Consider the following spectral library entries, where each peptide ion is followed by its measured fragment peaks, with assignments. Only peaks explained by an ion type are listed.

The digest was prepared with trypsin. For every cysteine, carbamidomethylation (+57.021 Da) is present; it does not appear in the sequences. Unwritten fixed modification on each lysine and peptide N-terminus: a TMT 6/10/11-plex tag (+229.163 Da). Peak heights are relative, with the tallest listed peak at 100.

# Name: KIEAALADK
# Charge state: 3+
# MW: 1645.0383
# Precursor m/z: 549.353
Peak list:
230.170 100% intact tag
294.216 27% b1^2
350.759 8% b2^2
376.275 81% y1
415.280 73% b3^2
450.799 49% b4^2
486.317 62% b5^2
491.302 16% y2
542.859 13% b6^2
562.339 47% y3
578.377 10% b7^2
587.426 14% b1
635.890 13% b8^2
636.393 15% b8^2 M+1
675.420 24% y4
817.499 12% y6
829.558 7% b3
900.591 7% b4
946.533 5% y7
971.626 13% b5
1059.620 6% y8
//
Confidence: 99%

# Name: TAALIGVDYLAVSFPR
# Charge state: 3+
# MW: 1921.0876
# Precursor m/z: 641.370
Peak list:
112.087 4% imm(R-17)
120.081 13% imm(F)
136.075 83% imm(Y)
157.097 14% internal GV
157.133 4% internal AL-28
158.092 5% y1-17
171.112 7% internal IG
175.118 15% y1
185.128 4% internal AL
215.102 4% internal VD
230.169 21% intact tag
249.159 6% internal YL-28
251.102 9% internal DY-28
255.144 39% y2-17
258.144 4% internal AVS
272.123 14% internal GVD
272.171 21% y2
277.154 4% internal YL
279.096 7% internal DY
331.217 5% b1
385.207 7% internal IGVD
392.180 4% internal DYL
402.212 4% y3-17
402.254 12% b2
419.238 12% y3
445.295 4% a3
473.291 55% b3
506.270 24% y4
558.379 8% a4
586.374 100% b4
605.339 25% y5
676.375 48% y6
699.457 34% b5
756.479 43% b6
789.460 16% y7
855.546 4% b7
952.521 8% y8
953.523 8% y8 M+1
970.574 31% b8
1067.552 6% y9
1068.551 7% y9 M+1
//
Confidence: 99%

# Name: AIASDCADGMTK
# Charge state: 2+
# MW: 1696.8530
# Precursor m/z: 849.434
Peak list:
157.133 3% internal IA-28
185.128 2% internal IA
230.170 100% intact tag
273.212 31% a1
301.207 82% b1
347.102 2% internal DCA
376.275 29% y1
386.296 21% a2
414.291 51% b2
457.333 4% a3
459.313 2% y2-18
477.323 23% y2
485.328 25% b3
544.365 3% a4
572.359 7% b4
608.364 5% y3
665.385 50% y4
687.387 27% b5
780.411 8% y5
819.424 4% a6
847.419 7% b6
851.448 4% y6
918.452 3% b7
1011.479 8% y7
1033.481 13% b8
1090.505 3% b9
1213.541 4% y9
1267.560 2% y10-17
1284.568 4% y10
//
Confidence: 99%

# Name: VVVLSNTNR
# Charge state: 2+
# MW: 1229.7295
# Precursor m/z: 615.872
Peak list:
112.087 10% imm(R-17)
158.092 11% y1-17
175.119 37% y1
198.087 3% internal NT-18
199.144 4% internal VV
202.082 4% internal SN
216.097 5% internal NT
230.170 100% intact tag
272.135 13% y2-17
289.161 7% y2
301.243 42% a1
329.238 57% b1
373.181 4% y3-17
390.208 5% y3
400.311 6% a2
428.306 48% b2
487.225 7% y4-17
499.379 5% a3
504.251 5% y4
527.374 49% b3
574.255 3% y5-17
591.283 10% y5
606.865 6% prec-18^2
607.358 10% prec-17^2
612.463 2% a4
640.457 31% b4
687.340 4% y6-17
704.366 12% y6
709.479 6% b5-18
727.490 16% b5
803.435 21% y7
823.519 4% b6-18
841.533 7% b6
885.482 4% y8-17
902.502 38% y8
942.583 3% b7
//
Confidence: 99%